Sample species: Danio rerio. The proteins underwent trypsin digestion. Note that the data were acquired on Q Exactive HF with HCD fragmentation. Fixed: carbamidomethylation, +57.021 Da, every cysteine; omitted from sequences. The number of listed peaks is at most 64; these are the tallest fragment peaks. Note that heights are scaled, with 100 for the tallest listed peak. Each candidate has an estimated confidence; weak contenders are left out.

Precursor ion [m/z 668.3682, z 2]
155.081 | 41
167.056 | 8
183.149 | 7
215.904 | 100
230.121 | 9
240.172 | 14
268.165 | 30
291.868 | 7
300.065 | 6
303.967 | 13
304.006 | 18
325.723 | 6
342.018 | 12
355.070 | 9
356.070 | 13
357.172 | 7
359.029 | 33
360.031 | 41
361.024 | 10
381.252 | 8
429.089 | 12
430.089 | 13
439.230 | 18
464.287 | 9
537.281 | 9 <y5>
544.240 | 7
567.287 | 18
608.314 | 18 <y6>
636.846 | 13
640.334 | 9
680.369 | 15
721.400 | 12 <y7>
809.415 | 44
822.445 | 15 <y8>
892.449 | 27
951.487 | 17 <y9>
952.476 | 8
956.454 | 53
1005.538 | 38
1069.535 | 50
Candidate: IGTLETLAAAGYR, probability 0.90
Modified residues: none | Elemental formula: C59H98N16O19 | Bond coverage: 5 of 12 | Source protein: Uncharacterized protein (abhd14b, A0AC58JQR8) | Position in protein: 53-65 | Organism: Danio rerio | Stretches of unproven order: I1-L4, A9-R13
Likely also present: GPILM[Oxidation]ELQTYR, 2+, precursor 668.85. Ions: b2 155.08, b3 268.17, b4 381.25, y3 439.23, y4 567.29, y5 680.37, y6 809.42, y7 956.45, y8 1069.54